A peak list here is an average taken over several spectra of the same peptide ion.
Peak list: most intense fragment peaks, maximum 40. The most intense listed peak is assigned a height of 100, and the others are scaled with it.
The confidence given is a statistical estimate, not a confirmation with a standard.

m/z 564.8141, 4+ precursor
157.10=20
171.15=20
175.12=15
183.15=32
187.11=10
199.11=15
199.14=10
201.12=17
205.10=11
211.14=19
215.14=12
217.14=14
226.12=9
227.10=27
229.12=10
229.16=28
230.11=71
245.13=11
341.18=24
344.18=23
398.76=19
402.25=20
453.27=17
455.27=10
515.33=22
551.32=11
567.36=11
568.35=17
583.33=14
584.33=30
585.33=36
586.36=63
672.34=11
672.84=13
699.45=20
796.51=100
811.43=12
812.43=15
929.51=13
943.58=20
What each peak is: 175.12 = y1 +R, 402.25 = y3 +VQ, 515.33 = y4 +L, 586.36 = y5 +A, 699.45 = y6 +I, 796.51 = y7 +P, 398.76 = y7++, 943.58 = y8 +F, 568.35 = b6, 551.32 = b6-NH3
Best hit: LNLAGVSGSADLSQFPIALVQR [90%]
Mods: none
Elemental formula: C100H166N28O31
Theoretical neutral mass: 2255.2274 Da
Bond coverage: 8 of 21
Protein match: Vitamin B12 transporter BtuB (btuB, P06129)
Residues the ladder does not order: L1-V6, S7-Q14, V20-Q21

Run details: In terms of species, the sample is from Escherichia coli. The method of fragmentation was HCD.